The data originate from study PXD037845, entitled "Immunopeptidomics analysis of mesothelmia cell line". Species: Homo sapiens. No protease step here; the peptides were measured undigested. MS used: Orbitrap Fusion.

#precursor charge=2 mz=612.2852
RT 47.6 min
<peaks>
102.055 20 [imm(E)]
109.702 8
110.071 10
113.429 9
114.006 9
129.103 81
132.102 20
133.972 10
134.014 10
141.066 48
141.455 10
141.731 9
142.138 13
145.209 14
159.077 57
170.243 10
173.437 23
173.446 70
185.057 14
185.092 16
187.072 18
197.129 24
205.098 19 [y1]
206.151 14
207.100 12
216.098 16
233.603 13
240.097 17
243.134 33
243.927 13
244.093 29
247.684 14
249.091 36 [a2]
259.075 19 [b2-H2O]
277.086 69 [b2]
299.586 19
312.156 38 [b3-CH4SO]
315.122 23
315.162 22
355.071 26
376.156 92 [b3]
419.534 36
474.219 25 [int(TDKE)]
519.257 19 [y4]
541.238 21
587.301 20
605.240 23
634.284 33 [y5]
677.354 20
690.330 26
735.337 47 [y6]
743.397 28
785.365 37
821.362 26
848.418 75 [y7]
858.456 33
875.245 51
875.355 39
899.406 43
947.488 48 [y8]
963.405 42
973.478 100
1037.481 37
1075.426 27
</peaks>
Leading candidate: M(+15.99)EVLTDKEGW, 0.99
Mods: oxidation on M1; Calculated monoisotopic mass: 1222.5540 Da; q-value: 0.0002; Source protein: BTB/POZ domain-containing adapter for CUL3-mediated RhoA degradation protein 2 (TNFAIP1, Q13829); Position in protein: 61-70; Order not fixed by the main ion series: M1-E2, K7-G9